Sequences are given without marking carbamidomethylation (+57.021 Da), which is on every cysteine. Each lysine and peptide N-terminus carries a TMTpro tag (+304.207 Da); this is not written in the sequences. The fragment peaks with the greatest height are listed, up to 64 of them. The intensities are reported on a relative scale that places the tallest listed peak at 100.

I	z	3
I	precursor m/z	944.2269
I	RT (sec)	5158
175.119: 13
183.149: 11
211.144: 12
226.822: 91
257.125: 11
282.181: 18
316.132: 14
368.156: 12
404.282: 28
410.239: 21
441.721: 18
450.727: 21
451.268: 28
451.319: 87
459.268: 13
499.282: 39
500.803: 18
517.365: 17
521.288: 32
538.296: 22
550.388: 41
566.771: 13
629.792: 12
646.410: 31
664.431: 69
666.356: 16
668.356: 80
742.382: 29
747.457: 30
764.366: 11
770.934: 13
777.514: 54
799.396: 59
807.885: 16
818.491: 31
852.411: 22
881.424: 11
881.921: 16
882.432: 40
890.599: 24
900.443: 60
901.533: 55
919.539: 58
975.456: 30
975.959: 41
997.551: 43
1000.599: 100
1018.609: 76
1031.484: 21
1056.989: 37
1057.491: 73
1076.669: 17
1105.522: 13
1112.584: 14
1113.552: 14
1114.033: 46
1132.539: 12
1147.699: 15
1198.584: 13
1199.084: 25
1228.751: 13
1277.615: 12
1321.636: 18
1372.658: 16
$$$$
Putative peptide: VIETATVPLAQQQADALLNVK (confidence 0.90)
Mods: only the fixed ones; Formula: C114[13C]14H218N28[15N]4O38; Theoretical neutral mass: 2829.6461 Da; Precursor mass error: +4.5 ppm; Matched intensity: 42%; Bond coverage: 15 of 20; Precursor neutral mass: 2829.659 Da; Termini: one end was not made by the enzyme; Order not fixed by the main ion series: P8-L9, A10-Q13, D15-A16
Assigned peaks: {"282.18": "int(PLA)", "404.28": "b1", "410.24": "int(PLAQ)", "451.32": "y1", "517.37": "b2", "538.30": "int(PLAQQ)", "550.39": "y2", "646.41": "b3", "664.43": "y3", "666.36": "int(PLAQQQ)", "747.46": "b4", "777.51": "y4", "818.49": "b5", "890.60": "y5", "901.53": "b6-H2O", "919.54": "b6", "1000.60": "b7-H2O", "1018.61": "b7", "1076.67": "y7", "1147.70": "y8", "1228.75": "b9"}

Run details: Digested with trypsin. The spectra were recorded on Orbitrap Fusion Lumos.